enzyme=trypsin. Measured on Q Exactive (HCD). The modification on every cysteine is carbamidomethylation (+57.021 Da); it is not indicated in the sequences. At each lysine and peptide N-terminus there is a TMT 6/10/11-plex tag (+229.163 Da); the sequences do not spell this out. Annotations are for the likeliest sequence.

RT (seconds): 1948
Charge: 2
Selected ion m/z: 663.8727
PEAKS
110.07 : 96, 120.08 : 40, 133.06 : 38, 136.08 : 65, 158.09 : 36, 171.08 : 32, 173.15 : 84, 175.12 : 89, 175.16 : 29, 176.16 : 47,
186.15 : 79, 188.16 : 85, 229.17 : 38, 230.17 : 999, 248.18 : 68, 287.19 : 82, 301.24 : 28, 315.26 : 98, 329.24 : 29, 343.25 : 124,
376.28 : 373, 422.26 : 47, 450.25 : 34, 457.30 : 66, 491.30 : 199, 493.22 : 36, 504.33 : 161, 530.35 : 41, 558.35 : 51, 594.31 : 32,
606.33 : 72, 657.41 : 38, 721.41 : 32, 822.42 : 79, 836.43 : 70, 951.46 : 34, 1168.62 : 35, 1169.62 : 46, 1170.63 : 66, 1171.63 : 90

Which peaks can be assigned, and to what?
376.28 is y1 +K, 491.30 is y2 +D, 606.33 is y3 +N[Deamidated], 343.25 is b1 +L, 457.30 is b2 +N, 558.35 is b3 +T, 721.41 is b4 +Y, 836.43 is b5 +N[Deamidated], 951.46 is b6 +D, 315.26 is a1, 530.35 is a3, 136.08 is Imm-Y, 230.17 is cleaved tag

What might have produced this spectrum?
{"LNTYN[Deamidated]DK": "90%"}

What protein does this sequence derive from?
Collagen alpha-1(XII) chain (COL12A1, Q99715), residues 2378 to 2384.